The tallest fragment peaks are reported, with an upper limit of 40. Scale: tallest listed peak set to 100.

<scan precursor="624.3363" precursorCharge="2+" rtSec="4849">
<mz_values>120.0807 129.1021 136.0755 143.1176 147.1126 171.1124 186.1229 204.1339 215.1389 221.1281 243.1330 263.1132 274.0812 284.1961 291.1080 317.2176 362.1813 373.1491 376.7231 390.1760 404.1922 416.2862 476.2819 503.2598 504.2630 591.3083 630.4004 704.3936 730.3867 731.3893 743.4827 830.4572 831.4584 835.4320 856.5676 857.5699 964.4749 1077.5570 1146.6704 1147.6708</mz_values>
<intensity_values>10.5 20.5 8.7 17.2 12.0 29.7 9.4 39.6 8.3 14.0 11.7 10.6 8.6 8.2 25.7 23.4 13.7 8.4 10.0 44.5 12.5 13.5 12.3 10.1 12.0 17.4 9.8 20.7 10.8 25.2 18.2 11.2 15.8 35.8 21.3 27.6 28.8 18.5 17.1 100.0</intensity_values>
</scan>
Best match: VALEMLDSTLR
Estimated probability: 0.99
Formula: C53H94N14O18S
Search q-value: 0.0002
Measured neutral mass: 1246.658 Da
Explained peaks: {"a2": 143.1176, "b2": 171.1124, "b3": 284.1961, "y4": 476.2819, "y5": 591.3083, "y6": 704.3936, "y7": 835.4320, "y8": 964.4749, "y9": 1077.5570}

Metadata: The sample was taken from Marchantia polymorpha. Protein digestion was performed with trypsin. The fragmentation method was HCD, and the measurements were made on Q Exactive Plus.